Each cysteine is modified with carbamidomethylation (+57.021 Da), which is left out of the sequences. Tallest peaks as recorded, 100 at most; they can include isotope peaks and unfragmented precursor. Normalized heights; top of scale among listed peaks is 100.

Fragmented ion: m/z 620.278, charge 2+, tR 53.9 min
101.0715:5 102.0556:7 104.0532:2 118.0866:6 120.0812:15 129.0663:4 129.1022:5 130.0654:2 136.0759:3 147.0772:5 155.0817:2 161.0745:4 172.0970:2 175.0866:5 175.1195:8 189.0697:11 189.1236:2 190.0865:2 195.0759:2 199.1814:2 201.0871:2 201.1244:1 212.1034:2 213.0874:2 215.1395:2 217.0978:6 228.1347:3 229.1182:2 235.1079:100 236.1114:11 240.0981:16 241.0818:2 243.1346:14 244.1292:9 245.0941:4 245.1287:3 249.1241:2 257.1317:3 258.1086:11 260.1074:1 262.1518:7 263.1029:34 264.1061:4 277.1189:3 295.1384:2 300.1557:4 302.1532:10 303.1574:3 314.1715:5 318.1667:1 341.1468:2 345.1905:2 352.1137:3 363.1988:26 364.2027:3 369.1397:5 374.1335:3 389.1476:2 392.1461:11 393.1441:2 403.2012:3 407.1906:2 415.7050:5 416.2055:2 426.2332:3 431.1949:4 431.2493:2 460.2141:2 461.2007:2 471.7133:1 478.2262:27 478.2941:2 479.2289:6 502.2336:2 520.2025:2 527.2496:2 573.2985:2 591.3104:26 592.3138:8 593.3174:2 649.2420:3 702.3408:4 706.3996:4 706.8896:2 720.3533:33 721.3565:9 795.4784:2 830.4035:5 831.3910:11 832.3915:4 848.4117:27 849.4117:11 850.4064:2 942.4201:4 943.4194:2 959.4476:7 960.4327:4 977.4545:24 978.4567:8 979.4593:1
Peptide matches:
* DFEQELDTSR: 99%
PTMs: none
Elemental formula: C51H78N14O22
Explained intensity: 76%
Bonds covered: 8 of 9
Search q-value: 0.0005
Observed mass: 1238.541 Da
Peptide ends: one end was not made by the enzyme
Order taken from the database: D1-F2
Peak identities: a2 235.1079 | b2 263.1029 | y6 720.3533 | y7 848.4117 | y4 478.2262 | y5 591.3104 | y3 363.1988 | y8 977.4545 | internal-EQ-H2O 240.0981 | immonium F 120.0812 | internal-EL 243.1346 | y7-NH3 831.3910 | b3 392.1461 | a2 M+1 236.1114 | y7 M+1 849.4117 | internal-EQ 258.1086 | y6 M+1 721.3565 | y1 175.1195 | y8 M+1 978.4567 | y5 M+1 592.3138 | y8-H2O 959.4476 | immonium E 102.0556 | y2 262.1518 | y4 M+1 479.2289 | y7-H2O^2+ 415.7050 | y7-H2O 830.4035 | immonium Q 101.0715 | y8-NH3 960.4327 | b2 M+1 264.1061 | b2-H2O 245.0941 | y6-H2O 702.3408 | y7-NH3 M+1 832.3915 | internal-FE 277.1189 | b5 649.2420 | b3-H2O 374.1335 | y3 M+1 364.2027 | internal-EL-CO 215.1395 | b4 520.2025 | y4-H2O 460.2141 | internal-FE-CO 249.1241 | y7-H2O^2+ M+1 416.2055 | internal-LD 229.1182 | y5-H2O 573.2985 | y5 M+2 593.3174 | y4-NH3 461.2007 | y3-H2O 345.1905 | y8 M+2 979.4593 | internal-LD-CO 201.1244

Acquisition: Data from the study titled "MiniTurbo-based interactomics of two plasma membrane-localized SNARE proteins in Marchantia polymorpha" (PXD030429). The sample derives from Marchantia polymorpha. The peptides come from proteins digested with trypsin. For these measurements the instrument was Q Exactive and fragmentation was done by HCD.